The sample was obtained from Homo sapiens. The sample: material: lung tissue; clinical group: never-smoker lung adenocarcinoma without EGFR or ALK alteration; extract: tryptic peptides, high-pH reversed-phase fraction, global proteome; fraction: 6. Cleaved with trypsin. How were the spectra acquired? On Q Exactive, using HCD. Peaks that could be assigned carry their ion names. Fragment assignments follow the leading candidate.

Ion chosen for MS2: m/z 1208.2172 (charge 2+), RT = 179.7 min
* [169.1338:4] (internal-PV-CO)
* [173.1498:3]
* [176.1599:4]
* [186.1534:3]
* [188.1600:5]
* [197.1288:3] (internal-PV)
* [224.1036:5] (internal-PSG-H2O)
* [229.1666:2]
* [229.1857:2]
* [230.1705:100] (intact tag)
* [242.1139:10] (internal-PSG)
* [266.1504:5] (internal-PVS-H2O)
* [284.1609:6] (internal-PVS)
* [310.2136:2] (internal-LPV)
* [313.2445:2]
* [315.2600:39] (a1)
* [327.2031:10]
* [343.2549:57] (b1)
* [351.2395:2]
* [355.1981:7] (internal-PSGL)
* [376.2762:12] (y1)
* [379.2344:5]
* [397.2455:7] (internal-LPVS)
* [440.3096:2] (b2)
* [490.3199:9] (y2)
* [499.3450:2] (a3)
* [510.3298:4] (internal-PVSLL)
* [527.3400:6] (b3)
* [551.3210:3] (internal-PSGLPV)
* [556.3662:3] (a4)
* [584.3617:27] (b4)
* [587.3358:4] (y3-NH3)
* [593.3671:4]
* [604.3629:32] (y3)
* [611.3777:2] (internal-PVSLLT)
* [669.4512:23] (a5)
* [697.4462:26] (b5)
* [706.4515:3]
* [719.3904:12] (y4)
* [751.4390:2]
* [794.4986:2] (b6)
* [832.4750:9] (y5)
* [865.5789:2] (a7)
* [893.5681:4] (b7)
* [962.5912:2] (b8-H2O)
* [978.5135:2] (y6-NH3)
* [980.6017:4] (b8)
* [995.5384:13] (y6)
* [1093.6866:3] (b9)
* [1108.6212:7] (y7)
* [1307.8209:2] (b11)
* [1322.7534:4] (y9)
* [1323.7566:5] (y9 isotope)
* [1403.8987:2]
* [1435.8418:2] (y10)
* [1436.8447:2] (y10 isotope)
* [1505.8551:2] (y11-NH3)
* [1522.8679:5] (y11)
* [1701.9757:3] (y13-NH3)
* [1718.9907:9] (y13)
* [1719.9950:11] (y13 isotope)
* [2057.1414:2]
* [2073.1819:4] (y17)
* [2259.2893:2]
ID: [+229.1629]-LPSGLPVSLLTLYLDNNK[+229.1629] (confidence 0.99)
PTMs: a TMT 6/10/11-plex tag on the N-terminus and a TMT 6/10/11-plex tag on K18 | Formula: C106[13C]8H189N23[15N]2O31 | Backbone bonds with an ion: 16 of 17 | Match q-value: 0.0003 | Source protein: Lumican (LUM, P51884) | Protein positions: 199-216